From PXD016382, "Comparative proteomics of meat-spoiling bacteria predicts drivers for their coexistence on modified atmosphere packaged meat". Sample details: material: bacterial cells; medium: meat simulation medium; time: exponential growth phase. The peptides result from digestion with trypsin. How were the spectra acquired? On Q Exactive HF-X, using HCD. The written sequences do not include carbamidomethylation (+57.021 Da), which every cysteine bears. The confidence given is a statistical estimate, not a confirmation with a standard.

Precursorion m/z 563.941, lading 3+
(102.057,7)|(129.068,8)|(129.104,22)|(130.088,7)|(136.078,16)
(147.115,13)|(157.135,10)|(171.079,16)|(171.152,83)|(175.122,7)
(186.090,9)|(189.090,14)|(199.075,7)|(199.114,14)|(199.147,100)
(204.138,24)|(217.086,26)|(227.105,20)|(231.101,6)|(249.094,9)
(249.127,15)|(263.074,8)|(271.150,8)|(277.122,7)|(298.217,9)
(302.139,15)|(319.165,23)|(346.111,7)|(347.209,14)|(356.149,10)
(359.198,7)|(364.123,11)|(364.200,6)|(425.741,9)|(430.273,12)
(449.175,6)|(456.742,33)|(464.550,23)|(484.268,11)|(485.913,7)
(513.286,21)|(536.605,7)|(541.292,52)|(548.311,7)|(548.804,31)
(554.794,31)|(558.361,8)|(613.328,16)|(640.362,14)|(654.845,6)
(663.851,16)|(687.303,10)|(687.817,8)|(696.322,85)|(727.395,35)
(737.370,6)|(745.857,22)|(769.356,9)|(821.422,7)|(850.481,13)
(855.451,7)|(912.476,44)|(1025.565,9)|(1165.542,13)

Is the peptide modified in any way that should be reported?
Yes. Present: oxidation on M3.

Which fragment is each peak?
175.12 [y1], 347.21 [y3], 484.27 [y4], 541.29 [y5], 271.15 [y5++], 640.36 [y6], 727.40 [y7], 364.20 [y7++], 855.45 [y8], 912.48 [y9], 456.74 [y9++], 1025.57 [y10], 513.29 [y10++], 548.80 [y11++], 613.33 [y12++], 663.85 [y13++], 737.37 [y14++], 217.09 [b2], 364.12 [b3], 654.85 [y13-H2O++], 199.08 [b2-H2O], 346.11 [b3-H2O], 189.09 [a2], 302.14 [int. TEA], 449.18 [int. M[Oxidation]TEA], 102.06 [immonium E]

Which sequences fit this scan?
TDM[Oxidation]TEAIGQSVGHTAR (secure)

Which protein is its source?
Pyruvate kinase (pyk, A0A2R8A0K1, Carnobacterium divergens), residues 353 to 368; it is shared, with other genes numbering 1.

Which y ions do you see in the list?
y1, y3, y4, y5, y6, y7, y8, y9, y10, y11, y12, y13 and y14.

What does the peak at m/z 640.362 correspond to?
It is y6 at m/z 640.362: the last 6 residues (VGHTAR), charge 1+.